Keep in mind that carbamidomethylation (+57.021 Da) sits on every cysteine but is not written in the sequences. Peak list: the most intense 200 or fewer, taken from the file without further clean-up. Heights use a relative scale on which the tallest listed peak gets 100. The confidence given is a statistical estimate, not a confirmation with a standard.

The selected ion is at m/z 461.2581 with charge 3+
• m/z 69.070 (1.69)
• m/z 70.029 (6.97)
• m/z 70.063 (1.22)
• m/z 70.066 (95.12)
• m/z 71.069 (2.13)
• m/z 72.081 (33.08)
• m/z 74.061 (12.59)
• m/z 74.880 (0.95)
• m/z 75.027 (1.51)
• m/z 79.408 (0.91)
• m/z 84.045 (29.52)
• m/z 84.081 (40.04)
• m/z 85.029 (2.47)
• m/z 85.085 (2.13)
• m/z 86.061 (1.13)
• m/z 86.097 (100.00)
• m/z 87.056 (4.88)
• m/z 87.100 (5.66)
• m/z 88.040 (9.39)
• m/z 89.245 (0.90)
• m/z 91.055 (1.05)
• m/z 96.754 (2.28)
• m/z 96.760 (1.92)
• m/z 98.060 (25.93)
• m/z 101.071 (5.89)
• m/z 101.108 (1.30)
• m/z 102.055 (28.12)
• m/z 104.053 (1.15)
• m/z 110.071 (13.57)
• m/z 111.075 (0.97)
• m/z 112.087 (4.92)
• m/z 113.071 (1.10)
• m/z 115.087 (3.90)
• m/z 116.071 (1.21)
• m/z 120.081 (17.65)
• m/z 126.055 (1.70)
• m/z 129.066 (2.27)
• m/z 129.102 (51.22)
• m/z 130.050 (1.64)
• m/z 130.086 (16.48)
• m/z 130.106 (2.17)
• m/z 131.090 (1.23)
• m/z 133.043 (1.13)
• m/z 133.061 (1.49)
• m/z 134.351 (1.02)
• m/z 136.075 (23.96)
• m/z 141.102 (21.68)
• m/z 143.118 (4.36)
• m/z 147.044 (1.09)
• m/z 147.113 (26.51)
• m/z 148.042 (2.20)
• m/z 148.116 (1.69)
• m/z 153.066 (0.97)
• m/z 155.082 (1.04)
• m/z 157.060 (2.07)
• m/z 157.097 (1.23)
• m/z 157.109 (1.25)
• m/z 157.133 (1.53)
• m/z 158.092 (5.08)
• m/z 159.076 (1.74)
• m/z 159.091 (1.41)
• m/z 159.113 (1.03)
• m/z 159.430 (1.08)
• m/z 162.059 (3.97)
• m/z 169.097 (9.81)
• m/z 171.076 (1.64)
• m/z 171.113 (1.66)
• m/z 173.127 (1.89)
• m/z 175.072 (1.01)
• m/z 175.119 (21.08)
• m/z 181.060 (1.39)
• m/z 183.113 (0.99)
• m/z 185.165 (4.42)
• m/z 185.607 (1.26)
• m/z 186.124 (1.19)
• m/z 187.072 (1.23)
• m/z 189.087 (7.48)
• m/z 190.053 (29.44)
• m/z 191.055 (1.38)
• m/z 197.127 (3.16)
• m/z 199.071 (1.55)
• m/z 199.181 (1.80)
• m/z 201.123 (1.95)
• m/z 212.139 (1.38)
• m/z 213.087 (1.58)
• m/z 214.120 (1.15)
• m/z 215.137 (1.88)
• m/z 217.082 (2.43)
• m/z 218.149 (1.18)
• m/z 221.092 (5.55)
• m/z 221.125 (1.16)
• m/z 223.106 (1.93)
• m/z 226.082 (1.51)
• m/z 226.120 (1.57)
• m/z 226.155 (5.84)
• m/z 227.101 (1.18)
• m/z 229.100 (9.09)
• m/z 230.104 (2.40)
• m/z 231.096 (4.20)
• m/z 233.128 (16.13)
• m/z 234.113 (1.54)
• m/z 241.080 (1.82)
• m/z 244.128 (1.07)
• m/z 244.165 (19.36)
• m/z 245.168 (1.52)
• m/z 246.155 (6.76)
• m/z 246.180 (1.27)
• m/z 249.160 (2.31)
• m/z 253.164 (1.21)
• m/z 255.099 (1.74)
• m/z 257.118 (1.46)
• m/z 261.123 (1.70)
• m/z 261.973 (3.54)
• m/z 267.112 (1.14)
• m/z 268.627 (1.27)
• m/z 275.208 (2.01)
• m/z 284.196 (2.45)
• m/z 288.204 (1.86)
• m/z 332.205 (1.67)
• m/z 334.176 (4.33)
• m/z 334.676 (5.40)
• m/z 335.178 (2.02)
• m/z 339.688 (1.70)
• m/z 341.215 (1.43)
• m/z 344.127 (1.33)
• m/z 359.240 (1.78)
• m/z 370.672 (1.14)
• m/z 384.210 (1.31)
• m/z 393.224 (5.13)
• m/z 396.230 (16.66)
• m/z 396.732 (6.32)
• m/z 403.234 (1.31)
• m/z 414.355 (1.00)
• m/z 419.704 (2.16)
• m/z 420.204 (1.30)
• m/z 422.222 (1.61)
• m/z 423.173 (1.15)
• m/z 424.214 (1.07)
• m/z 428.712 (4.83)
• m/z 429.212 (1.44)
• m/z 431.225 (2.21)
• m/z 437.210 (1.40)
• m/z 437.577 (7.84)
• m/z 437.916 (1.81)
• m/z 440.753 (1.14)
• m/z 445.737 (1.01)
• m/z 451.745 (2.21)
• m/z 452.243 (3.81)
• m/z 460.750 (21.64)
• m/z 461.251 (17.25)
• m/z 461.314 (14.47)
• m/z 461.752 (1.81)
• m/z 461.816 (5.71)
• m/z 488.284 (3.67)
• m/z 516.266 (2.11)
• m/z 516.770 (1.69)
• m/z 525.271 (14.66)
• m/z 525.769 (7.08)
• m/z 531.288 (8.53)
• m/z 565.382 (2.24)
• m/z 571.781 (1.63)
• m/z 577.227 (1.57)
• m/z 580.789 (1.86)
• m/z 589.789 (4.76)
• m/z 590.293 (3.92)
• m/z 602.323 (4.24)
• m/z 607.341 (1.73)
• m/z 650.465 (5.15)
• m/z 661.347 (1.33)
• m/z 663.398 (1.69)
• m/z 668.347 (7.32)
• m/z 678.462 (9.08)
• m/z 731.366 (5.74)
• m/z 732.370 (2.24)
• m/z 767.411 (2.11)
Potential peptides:
#1 APYGLIVHGNNVK (confidence 90%)
Mods: none
Precursor error: +0.8 ppm
Intensity explained: 50%
Backbone bonds with an ion: 8 of 12
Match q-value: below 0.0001
Protein match: Uncharacterized protein (TRIADDRAFT_62513, B3SE08)
Location: 470-482
Order taken from the database: Y3-L5, G9-N11
Fragment matches:
imm L/I 86.097
imm P 70.066
y1-H2O 129.102
imm K-NH3 84.081
imm V 72.081
y1 147.113
imm Y 136.075
a2 141.102
y1-NH3 130.086
int(PY-CO) 233.128
imm H 110.071
y1++ 74.061
b2 169.097
y5 531.288
y12+++ 437.577
y6 668.347
imm L/I M+1 87.100
int(YG) 221.092
y6++ 334.676
imm N 87.056
int(GL-CO) 143.118
int(YGL) 334.176
int(GLI) 284.196
int(PYGL) 431.225
y1-H2O M+1 130.106
imm P M+1 71.069
imm K-NH3 M+1 85.085
y7 767.411
y6++ M+1 335.178
y11++ 607.341
int(PY) 261.123
y1 M+1 148.116
int(GL) 171.113
y7++ 384.210
imm K 101.108
y2 246.180
y1-NH3 M+1 131.090
int(NV-CO) 186.124
int(NV) 214.120
int(HGNN) 423.173
y8++ 440.753
imm H M+1 111.075

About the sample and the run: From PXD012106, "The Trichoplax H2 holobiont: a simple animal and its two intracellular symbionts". The sample derives from Trichoplax sp. H2. FASP digestion of pooled Trichoplax (10 or 30 animals), 0.8-3 ug peptide, nanoLC 75 cm C18 column with 460 min gradient, Q Exactive Plus. The sample: material: whole animals. Proteins were cut into peptides with trypsin. These are HCD spectra.